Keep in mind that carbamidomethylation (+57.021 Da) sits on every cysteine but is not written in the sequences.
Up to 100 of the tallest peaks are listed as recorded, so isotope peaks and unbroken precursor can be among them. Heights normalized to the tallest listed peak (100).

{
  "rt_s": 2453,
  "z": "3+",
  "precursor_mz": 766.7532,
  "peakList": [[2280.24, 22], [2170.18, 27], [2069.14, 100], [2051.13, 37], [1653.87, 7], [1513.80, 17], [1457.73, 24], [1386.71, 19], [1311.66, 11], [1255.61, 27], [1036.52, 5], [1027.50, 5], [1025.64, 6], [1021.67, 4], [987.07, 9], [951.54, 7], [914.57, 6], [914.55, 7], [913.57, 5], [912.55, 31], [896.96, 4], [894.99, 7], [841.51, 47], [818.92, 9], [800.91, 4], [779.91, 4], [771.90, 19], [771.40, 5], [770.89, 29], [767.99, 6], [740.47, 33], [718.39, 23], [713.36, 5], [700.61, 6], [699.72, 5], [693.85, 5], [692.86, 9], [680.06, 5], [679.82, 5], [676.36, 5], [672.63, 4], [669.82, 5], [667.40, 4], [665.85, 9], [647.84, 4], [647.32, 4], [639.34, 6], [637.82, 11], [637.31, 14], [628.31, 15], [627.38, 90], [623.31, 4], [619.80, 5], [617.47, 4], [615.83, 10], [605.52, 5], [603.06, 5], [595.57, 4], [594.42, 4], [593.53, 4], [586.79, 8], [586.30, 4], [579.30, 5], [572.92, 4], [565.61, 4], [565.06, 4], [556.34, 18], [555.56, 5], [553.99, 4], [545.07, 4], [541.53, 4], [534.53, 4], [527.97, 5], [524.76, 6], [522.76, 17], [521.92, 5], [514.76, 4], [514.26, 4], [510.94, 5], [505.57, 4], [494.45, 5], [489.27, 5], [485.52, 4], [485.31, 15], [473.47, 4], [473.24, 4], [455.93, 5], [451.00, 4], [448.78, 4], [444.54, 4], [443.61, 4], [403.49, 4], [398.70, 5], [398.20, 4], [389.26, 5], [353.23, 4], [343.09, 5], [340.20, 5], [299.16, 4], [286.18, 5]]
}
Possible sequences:
  GATPAIQDRDFTIATIAAPAGLK (very strong, 99%)
Calculated monoisotopic mass: 2297.2379 Da | Protein match: Large ribosomal subunit protein bL25 (rplY, Q57BY2) | Order taken from the database: G1-A2, P4-A5, I6-Q7, D8-F11, P19-K23
Peak labels: b5 at 398.20, y5 at 485.31, y6 at 556.34, b11^2+ at 586.79, y7 at 627.38, b12-18^2+ at 628.31, b12^2+ at 637.31, b7 at 639.34, b13^2+ at 693.85, y8 at 740.47, b15-18^2+ at 770.89, b15-18^2+ isotope at 771.40, b15^2+ at 779.91, y9 at 841.51, y10 at 912.55, y11 at 1025.64, b12-18 at 1255.61, b13 at 1386.71, b14 at 1457.73, b16-18 at 1653.87, y20-18 at 2051.13, y20 at 2069.14, y21 at 2170.18

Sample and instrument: Derived from Brucella abortus. Conditions of this sample: material: cell lysate; extract: Strep-tag affinity pull-down of MpcA (MagStrep XT beads). Proteolysis: trypsin. Data acquired on timsTOF Pro.